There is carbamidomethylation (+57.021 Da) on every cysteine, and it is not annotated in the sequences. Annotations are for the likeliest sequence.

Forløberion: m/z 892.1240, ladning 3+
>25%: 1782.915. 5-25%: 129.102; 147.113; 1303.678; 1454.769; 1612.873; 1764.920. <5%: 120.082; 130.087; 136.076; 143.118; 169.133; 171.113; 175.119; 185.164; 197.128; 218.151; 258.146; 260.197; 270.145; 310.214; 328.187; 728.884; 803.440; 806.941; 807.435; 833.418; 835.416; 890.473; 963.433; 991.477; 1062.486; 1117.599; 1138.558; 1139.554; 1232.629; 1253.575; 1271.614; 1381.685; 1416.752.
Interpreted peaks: y1+ +K = 147.113 | y7+ = 803.440 | y8+ +S = 890.473 | y11+ +GGI = 1117.599 | y12+ +D = 1232.629 | y13+ +A = 1303.678 | y14+ +I = 1416.752 | y16+ +PV = 1612.873 | y16++ = 806.941 | y24+++ = 835.416 | b2+ +VA = 171.113 | b3+ +S = 258.146 | b10+ = 1062.486 | y1-H2O+ = 129.102 | y1-NH3+ = 130.087 | a2+ = 143.118 | internal-PVI = 310.214 | imm Y = 136.076
Assignment: VASYANDQNVPVIADGGISYSGHIVK (90%)
Elemental formula: C118H184N32O39
Calculated mass: 2673.3398 Da
Mass error: +3.9 ppm
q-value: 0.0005
From protein: Inosine-5'-monophosphate dehydrogenase (LOC100827925, I1GMN6)
Position in protein: 339-364
Order taken from the database: V1-A2, Y4-V10, P11-V12, G16-I18, Y20-V25

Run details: Species: Brachypodium distachyon. Digestion enzyme: trypsin. Analysis was carried out on Q Exactive HF. The peak lists were processed by MaxQuant, which moves fragments of known charge to their 1+ m/z.